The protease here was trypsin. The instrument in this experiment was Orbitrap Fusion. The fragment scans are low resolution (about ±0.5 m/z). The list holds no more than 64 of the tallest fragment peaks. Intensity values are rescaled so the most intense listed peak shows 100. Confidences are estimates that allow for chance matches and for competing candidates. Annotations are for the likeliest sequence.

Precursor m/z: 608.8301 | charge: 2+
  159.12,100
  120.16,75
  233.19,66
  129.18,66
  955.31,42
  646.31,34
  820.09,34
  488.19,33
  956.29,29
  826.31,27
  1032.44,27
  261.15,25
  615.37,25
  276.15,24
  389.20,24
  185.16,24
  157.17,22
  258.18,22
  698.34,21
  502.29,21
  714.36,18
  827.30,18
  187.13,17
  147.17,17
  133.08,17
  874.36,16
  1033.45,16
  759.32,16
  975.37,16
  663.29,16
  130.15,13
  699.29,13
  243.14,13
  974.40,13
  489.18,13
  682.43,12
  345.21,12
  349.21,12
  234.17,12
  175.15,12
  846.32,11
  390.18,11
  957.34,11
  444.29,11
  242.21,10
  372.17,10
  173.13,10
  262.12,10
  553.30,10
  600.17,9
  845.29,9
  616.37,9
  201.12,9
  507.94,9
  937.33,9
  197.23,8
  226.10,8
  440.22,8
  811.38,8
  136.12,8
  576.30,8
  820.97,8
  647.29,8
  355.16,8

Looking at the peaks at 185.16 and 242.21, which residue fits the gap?
Gap: 57.05 | Match: glycine (G) | Residue mass: 57.02

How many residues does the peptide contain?
12 residues long.

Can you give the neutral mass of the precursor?
Neutral mass: 1215.646 Da; formula: (m/z − 1.00728) × 2.

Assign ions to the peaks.
175.15: y(1)+
345.21: y(3)+
444.29: y(4)+
646.31: y(6)+
759.32: y(7)+
874.36: y(8)+
975.37: y(9)+
488.19: y(9)++
1032.44: y(10)+
185.16: b(2)+
242.21: b(3)+
440.22: b(5)-H2O+
553.30: b(6)-H2O+
157.17: a(2)+ or y(1)-H2O+
647.29: y(6)+ 13C
1033.45: y(10)+ 13C

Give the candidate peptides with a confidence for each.
LAGTDISDVAVR [0.99]

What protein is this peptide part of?
JmjC domain-containing histone demethylation protein 1 (Kdm2, Q9VHH9, Drosophila melanogaster), residues 1219 to 1230; number of other genes with the same peptide: 1.

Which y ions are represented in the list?
y1, y3, y4, y6, y7, y8, y9 and y10.